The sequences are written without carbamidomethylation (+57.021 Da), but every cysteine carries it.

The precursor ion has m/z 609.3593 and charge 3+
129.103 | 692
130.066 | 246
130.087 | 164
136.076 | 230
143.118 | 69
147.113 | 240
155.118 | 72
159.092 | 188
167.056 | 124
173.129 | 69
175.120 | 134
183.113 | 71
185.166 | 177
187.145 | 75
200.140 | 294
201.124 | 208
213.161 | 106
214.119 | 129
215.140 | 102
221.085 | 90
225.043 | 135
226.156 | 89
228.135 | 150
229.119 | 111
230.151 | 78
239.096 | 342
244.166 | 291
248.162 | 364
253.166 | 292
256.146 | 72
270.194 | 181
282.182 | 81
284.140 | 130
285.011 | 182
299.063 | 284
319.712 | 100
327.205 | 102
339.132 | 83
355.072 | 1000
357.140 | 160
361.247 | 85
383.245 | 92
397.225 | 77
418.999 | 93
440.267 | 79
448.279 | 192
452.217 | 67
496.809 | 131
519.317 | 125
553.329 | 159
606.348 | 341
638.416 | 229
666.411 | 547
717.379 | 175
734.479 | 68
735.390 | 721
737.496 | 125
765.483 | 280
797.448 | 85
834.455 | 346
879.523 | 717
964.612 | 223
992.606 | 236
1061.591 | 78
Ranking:
1. LRPWLVNLVESASITK (99%)
Monoisotopic mass: 1825.0462 Da
Share of listed intensity explained: 69%
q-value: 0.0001
Residues the ladder does not order: L1-R2, P3-W4
Ions assigned: y1-H2O = 129.103; y1-NH3 = 130.087; y1 = 147.113; Imm-W = 159.092; internal-SI-CO = 173.129; b3-H2O++ = 175.120; internal-SI-H2O = 183.113; internal-LV-CO = 185.166; internal-IT-CO = 187.145; internal-NL-CO = 200.140; internal-SI = 201.124; internal-LV = 213.161; internal-VN = 214.119; internal-IT = 215.140; internal-NL = 228.135; internal-VE = 229.119; y2-H2O = 230.151; y2 = 248.162; b2-NH3 = 253.166; internal-PW-CO = 256.146; b2 = 270.194; internal-PW = 284.140; internal-LVN = 327.205; y3 = 361.247; b6++ = 383.245; internal-PWL = 397.225; b7++ = 440.267; y4 = 448.279; b8++ = 496.809; y5 = 519.317; b4 = 553.329; y6 = 606.348; a5 = 638.416; b5 = 666.411; y7-H2O = 717.379; y7 = 735.390; b6 = 765.483; y8 = 834.455; b7 = 879.523; a8 = 964.612; b8 = 992.606; y10 = 1061.591

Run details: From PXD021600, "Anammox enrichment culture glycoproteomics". The study's record names Candidatus Kuenenia stuttgartensis and Candidatus Brocadia sapporoensis. The sample: material: enrichment culture biomass. Protease used: trypsin. Instrument = Q Exactive; fragmentation = HCD.